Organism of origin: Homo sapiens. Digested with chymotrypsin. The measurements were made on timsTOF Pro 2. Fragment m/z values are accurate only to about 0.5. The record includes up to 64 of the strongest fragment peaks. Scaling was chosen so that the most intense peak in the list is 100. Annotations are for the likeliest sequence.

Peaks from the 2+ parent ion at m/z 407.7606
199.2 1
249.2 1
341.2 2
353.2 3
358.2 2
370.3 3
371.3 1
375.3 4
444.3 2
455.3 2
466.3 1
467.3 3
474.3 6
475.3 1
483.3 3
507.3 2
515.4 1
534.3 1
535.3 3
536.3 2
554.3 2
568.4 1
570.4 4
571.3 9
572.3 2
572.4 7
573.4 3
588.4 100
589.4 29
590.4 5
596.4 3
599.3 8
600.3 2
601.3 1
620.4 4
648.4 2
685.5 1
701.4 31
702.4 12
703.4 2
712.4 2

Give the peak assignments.
375.3 is y_3 +RLS; 474.3 is y_4 +V; 588.4 is y_5 +N; 701.4 is y_6 +I; 596.4 is b_5; 570.4 is y_5-H2O; 571.3 is y_5-NH3; 475.3 is y_4 isotope; 572.3 is y_5-NH3 isotope; 589.4 is y_5 isotope; 702.4 is y_6 isotope

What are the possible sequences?
LINVRLS
Posterior probability: 0.99
Runners-up: -

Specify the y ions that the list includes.
y3, y4, y5 and y6.

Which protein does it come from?
Poly(rC)-binding protein 2 (PCBP2, Q15366), residues 350 to 356.

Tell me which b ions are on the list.
b5.